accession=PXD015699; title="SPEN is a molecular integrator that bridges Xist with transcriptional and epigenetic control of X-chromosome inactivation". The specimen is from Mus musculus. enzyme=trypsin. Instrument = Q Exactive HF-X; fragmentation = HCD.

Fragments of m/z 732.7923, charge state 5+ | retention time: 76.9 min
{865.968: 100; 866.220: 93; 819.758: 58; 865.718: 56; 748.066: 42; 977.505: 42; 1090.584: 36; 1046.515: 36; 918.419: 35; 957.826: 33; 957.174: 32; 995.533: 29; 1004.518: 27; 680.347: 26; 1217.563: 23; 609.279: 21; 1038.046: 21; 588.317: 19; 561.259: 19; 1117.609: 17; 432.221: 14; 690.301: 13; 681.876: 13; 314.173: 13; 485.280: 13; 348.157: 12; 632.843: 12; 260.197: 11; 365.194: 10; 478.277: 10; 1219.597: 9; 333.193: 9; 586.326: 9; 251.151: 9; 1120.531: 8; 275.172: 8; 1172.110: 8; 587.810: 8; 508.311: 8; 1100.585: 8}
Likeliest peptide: AEIINHLADLLTDQREEILLANKKDLEEAEGR (90%)
Mass error: +2.3 ppm; Backbone bonds with an ion: 14 of 31; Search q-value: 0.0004; Protein match: Delta-1-pyrroline-5-carboxylate synthase (Aldh18a1, Q9Z110); Species: Mus musculus; Measured neutral mass: 3658.925 Da; Order not fixed by the main ion series: A1-I3, I4-L7, A8-D9, T12-I18, A21-N22, D25-L26, E30-R32
Marked peaks: y21^3 (819.758), b9 (977.505), b10 (1090.584), y9 (1046.515), y8 (918.419), y25^3 (957.174), y12^2 (680.347), b18^2 (1038.046), y5 (561.259), y4 (432.221), y6 (690.301), b3 (314.173), internal INH (365.194), internal IINH (478.277), y10^2 (587.810), b29^3 (1100.585)